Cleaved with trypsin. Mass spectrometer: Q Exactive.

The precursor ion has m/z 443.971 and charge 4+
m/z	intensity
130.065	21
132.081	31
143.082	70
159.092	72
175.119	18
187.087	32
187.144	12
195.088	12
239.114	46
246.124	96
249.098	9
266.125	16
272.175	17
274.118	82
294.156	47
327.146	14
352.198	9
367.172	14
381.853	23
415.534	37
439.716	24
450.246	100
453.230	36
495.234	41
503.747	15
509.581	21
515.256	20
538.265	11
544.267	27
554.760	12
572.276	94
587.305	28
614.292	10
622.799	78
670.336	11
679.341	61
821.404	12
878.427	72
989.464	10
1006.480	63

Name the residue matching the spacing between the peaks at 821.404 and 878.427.
The residue mass of glycine (G) is 57.021, which matches the gap of 57.023.

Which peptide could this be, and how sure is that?
AASWLTHQGSFHGAFR, near certain

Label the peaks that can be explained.
143.082 is b2; 159.092 is immonium W; 175.119 is y1; 195.088 is int HG; 239.114 is int TH; 246.124 is int SW-CO; 266.125 is int HQ; 274.118 is int SW; 294.156 is y5++; 352.198 is int LTH; 367.172 is int THQ; 381.853 is y10+++; 415.534 is y11+++; 439.716 is y8++; 450.246 is y4; 453.230 is y12+++; 495.234 is y9-NH3++; 503.747 is y9++; 515.256 is y13+++; 544.267 is y14+++; 572.276 is y10++; 587.305 is y5; 614.292 is y11-NH3++; 622.799 is y11++; 670.336 is y12-H2O++; 679.341 is y12++; 821.404 is y7; 878.427 is y8; 989.464 is y9-NH3; 1006.480 is y9

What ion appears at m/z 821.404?
For m/z 821.404, the assignment is y7: the last 7 residues (SFHGAFR), charge 1+.

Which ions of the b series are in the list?
b2.